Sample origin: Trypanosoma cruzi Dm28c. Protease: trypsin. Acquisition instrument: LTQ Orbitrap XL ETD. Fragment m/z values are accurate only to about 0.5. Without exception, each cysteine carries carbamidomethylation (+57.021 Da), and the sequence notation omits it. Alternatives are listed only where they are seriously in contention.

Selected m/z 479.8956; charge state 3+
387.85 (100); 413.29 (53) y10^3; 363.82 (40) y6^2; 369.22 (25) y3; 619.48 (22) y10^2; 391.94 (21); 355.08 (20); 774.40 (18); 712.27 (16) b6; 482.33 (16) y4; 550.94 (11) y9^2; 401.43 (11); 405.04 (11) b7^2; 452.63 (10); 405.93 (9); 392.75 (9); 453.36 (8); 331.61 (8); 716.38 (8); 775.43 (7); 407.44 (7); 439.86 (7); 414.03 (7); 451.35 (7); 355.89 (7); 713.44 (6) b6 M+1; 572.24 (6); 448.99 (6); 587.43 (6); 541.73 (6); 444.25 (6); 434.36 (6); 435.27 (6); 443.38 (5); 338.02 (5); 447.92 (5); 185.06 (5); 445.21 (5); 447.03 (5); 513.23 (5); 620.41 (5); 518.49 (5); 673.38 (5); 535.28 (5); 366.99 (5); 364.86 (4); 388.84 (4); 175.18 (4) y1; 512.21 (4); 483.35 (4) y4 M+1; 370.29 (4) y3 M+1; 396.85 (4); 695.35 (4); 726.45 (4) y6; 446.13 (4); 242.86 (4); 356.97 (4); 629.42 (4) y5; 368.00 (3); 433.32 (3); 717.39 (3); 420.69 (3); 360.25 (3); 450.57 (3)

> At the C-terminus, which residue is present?
The residue is arginine (R).

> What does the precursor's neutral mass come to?
1436.665 Da, obtained as 3 × (m/z − 1.00728).

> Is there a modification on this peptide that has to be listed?
Yes, it carries oxidation on M8.

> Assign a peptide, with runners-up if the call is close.
SLHEMNPM(ox)LGHR, 0.99